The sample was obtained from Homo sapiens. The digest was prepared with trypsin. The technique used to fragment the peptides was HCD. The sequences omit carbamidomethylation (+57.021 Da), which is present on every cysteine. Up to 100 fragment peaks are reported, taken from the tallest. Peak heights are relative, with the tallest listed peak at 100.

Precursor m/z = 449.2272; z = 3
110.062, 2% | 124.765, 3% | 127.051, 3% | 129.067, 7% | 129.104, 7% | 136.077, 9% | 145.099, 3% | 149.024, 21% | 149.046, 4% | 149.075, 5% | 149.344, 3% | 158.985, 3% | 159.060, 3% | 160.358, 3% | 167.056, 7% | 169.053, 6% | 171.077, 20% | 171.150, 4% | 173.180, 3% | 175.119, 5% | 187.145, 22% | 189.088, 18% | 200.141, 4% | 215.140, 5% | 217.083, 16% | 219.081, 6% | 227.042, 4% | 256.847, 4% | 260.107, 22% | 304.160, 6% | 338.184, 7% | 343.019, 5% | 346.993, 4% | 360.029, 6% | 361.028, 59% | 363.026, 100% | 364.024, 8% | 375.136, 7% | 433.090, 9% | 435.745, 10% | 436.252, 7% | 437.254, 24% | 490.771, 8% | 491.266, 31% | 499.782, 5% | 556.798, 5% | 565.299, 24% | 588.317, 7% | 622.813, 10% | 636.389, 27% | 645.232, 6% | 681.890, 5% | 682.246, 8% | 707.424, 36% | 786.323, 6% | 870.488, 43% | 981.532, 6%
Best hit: TDMQYAAKVYR [99%]
Elemental formula: C59H92N16O18S; Error: +7.5 ppm; Backbone bonds with an ion: 9 of 10; Protein match: DnaJ homolog subfamily B member 14 (DNAJB14, Q8TBM8); Position in protein: 340-350; Taxon: Homo sapiens; Neutral mass: 1344.660 Da; Order not shown by the fragments: A7-K8
Ions assigned: y1 = 175.119; y2 = 338.184; y3 = 437.254; y5 = 636.389; y6 = 707.424; y7 = 870.488; y7 2+ = 435.745; y8 2+ = 499.782; y9 2+ = 565.299; y10 2+ = 622.813; b2 = 217.083; y8-NH3 = 981.532; y8-NH3 2+ = 491.266; a2 = 189.088; internal DMQ = 375.136; imm Y = 136.077